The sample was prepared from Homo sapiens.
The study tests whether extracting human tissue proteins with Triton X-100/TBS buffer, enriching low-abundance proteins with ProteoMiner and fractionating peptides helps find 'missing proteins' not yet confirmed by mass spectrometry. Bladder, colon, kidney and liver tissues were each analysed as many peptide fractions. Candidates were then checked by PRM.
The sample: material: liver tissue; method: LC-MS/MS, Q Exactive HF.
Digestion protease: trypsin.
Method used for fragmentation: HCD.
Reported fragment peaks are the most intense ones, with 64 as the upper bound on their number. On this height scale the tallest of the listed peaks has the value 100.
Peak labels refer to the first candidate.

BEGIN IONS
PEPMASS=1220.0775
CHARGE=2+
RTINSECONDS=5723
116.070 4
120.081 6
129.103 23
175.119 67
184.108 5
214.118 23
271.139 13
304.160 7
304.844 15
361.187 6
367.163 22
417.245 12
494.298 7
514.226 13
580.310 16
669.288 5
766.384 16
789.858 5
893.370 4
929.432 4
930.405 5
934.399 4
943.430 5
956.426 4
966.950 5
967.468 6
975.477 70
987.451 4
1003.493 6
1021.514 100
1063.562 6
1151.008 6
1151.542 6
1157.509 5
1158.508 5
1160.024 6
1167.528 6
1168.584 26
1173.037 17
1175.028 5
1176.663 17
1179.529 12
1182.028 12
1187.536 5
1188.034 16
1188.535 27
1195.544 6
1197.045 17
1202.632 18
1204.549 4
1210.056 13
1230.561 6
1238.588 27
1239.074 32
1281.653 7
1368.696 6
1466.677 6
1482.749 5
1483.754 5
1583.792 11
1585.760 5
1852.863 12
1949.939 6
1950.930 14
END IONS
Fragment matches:
1021.51 y8+
975.48 y17++
175.12 y1+
1168.58 y9+
367.16 int. PPGD
580.31 y4+
766.38 y5+
1950.93 y17+ M+1
1852.86 y16+
417.25 y3+
1583.79 y13+
304.16 y2+
1281.65 y10+
1368.70 y11+
1949.94 y17+
1151.54 y9-NH3+
120.08 imm. F
1003.49 y8-H2O+
1483.75 y12+ M+1
966.95 y17-NH3++
1482.75 y12+
1158.51 b11+
Top hit: (ac)-VNFSPPGDTNSLFPGTWYLER
Reliability: high, 90%
Elemental formula: C113H159N27O34; Calculated monoisotopic mass: 2438.1543 Da; Explained intensity: 50%; Cleavages seen: 13 of 20; Protein: Hydroxymethylglutaryl-CoA synthase, mitochondrial (HMGCS2, P54868); Location: 474-494; Protein's organism: Homo sapiens; Order not fixed by the main ion series: V1-S4, P6-D8, P14-T16